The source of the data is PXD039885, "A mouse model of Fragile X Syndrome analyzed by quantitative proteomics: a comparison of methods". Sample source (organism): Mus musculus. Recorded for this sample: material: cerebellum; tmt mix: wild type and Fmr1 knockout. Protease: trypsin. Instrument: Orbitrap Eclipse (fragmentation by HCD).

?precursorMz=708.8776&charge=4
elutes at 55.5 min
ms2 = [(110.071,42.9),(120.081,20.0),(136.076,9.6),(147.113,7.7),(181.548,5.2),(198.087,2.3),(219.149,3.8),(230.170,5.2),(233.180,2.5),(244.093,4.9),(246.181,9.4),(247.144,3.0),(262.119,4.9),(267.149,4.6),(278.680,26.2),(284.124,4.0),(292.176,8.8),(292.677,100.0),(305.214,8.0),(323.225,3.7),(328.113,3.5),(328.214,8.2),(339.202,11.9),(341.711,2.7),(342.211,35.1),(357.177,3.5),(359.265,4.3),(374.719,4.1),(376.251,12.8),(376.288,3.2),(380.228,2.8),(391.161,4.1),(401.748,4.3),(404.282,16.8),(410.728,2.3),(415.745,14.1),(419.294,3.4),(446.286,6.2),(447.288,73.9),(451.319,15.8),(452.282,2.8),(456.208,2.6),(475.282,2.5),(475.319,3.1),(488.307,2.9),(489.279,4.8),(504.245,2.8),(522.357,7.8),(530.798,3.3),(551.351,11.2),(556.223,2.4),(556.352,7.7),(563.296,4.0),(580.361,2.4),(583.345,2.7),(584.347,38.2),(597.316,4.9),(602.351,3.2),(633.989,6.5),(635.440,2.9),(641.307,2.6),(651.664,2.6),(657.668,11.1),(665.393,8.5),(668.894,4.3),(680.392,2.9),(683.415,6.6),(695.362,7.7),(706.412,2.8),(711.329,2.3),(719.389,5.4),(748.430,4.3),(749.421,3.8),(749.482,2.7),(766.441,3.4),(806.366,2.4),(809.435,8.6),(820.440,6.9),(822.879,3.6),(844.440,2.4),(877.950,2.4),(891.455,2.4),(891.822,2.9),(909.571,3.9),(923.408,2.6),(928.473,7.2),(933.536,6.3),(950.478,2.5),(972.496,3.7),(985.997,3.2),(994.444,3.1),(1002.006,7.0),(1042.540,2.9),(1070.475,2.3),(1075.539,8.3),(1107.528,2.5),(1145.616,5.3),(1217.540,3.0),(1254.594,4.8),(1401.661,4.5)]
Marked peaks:
y1 451.32
y12++ 820.44
y13++ 877.95
y14++ 928.47
y15++ 1002.01
y16++ 1075.54
b1 376.25
b2 447.29
b3 584.35
b3++ 292.68
b4 683.42
b4++ 342.21
b5++ 415.75
b6++ 489.28
b8++ 597.32
b7-H2O++ 530.80
a2 419.29
a3 556.35
VF-CO internal 219.15
NE internal 244.09
VF internal 247.14
FN internal 262.12
PDA internal 284.12
NEL internal 357.18
FNE internal 391.16
LFNE internal 504.25
immonium H 110.07
immonium F 120.08
cleaved tag 305.21
Peptide: [TMTpro]-AAHVFFTDSCPDALFNELVK[TMTpro], probability 0.90
Mods: a TMTpro tag on the N-terminus and a TMTpro tag on K20
Molecular formula: C118[13C]14H200N26[15N]4O36S
Calculated mass: 2831.4813 Da
Cleavages seen: 9 of 19
Protein match: Syntaxin-binding protein 1 (Stxbp1, O08599)
Taxon: Mus musculus
Measured neutral mass: 2831.481 Da
Order not shown by the fragments: S9-V19